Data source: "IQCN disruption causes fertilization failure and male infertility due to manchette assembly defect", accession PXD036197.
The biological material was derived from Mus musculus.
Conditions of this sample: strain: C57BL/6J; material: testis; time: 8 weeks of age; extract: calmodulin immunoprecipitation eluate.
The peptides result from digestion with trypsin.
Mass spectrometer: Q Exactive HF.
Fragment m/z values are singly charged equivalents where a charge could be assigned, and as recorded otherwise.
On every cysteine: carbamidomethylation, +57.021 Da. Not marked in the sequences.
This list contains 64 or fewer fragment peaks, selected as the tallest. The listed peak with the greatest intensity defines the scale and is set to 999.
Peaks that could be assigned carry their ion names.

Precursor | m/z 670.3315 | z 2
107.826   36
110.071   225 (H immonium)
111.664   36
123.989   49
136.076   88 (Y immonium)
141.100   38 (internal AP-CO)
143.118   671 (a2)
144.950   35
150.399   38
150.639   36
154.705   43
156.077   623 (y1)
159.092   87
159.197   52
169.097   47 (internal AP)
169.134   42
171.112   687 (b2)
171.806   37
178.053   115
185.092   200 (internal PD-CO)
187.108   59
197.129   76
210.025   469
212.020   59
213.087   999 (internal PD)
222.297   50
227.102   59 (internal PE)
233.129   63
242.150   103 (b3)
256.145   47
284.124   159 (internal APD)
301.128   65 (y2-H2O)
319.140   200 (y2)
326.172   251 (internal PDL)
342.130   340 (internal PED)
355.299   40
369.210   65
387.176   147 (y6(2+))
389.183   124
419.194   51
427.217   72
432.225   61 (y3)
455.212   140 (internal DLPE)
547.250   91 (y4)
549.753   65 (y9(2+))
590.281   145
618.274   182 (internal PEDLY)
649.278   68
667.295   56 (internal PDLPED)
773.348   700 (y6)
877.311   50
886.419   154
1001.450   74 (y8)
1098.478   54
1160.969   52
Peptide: GLAPDLPEDLYH 0.99
Monoisotopic mass: 1338.6456 Da
Precursor error: +2.1 ppm
Matched intensity: 73%
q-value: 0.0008
Species: Mus musculus
Observed mass: 1338.648 Da
Termini: one end was not made by the enzyme